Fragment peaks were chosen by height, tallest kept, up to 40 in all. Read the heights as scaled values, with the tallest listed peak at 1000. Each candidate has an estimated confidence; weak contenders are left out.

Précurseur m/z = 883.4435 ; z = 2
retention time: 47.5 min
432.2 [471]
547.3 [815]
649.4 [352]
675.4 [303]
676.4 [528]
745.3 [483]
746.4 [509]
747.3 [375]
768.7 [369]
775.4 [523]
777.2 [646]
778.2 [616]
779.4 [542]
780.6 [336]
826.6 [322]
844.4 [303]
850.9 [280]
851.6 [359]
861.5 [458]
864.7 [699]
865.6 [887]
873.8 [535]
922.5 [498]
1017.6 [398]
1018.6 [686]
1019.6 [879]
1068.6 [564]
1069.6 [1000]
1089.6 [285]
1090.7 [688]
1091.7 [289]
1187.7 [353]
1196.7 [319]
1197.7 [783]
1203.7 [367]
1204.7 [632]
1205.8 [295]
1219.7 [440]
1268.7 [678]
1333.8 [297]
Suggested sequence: IVGDLAQFM(ox)VQ(deam)N(deam)GLSR
Posterior probability: 95%
Lower-ranked matches: nothing close
Theoretical neutral mass: 1764.8716 Da
Precursor error: +0.5 ppm
Matched intensity: 33%
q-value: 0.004
Source protein: Pyruvate carboxylase, mitochondrial (PC, P11498)
Neutral mass: 1764.872 Da
Order not shown by the fragments: I1-L5, G13-R16
Annotated peaks:
432.2,y4
547.3,y5
676.4,y6
775.4,y7
922.5,y8
1069.6,y9
1090.7,b10
1091.7,b10 M+1
1197.7,y10
1219.7,b11
1268.7,y11

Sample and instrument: The sample was taken from Homo sapiens. The sample: strain: HEK293T; material: cells; treatment: bait: MALAT1-targeting guide RNA; method: CARPID proximity labelling, LC-MS/MS. enzyme=trypsin. The fragment scans are low resolution (about ±0.5 m/z).